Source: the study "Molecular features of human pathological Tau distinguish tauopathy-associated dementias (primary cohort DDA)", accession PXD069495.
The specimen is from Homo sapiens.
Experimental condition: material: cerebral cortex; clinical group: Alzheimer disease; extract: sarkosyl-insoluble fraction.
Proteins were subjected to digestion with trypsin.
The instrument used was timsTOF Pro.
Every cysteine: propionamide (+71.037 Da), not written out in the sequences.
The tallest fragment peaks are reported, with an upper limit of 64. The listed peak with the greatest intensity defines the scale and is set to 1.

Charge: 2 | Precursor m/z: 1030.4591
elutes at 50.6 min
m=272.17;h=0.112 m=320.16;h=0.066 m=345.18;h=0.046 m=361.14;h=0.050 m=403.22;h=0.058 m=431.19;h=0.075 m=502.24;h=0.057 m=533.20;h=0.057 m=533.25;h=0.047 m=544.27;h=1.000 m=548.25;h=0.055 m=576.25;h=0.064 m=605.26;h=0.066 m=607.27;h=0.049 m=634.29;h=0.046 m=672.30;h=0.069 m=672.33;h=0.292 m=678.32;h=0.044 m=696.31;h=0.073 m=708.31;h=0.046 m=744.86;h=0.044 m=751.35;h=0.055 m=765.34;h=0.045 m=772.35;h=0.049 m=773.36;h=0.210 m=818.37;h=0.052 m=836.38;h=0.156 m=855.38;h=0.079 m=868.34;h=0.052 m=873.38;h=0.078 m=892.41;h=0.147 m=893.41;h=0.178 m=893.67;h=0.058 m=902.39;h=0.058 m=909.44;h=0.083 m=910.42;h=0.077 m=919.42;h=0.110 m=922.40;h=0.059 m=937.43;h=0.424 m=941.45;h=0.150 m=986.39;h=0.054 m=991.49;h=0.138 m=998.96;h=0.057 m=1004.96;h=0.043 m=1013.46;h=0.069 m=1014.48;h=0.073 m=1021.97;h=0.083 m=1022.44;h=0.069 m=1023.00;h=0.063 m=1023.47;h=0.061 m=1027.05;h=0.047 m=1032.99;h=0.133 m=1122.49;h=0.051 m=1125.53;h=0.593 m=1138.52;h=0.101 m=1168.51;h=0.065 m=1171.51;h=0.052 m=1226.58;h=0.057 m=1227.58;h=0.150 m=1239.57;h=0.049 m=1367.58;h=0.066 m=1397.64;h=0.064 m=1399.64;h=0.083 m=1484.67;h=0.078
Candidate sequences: {"ALMMESGTTM[Oxidation]VGYQPQGDK": "strong, 90%"}
Modified residues: oxidation on M10
Error: -1.2 ppm
Matched intensity: 32%
Bonds covered: 8 of 18
Organism: Homo sapiens
Explained peaks:
m/z 544.27: y5
m/z 672.33: y6
m/z 892.41: y8
m/z 991.49: y9
m/z 1138.52: y10
m/z 1239.57: y11
m/z 1397.64: y13
m/z 1484.67: y14
m/z 576.25: b5
m/z 922.40: b9
m/z 1168.51: b11
m/z 818.37: y7-NH3
m/z 320.16: int(VGY)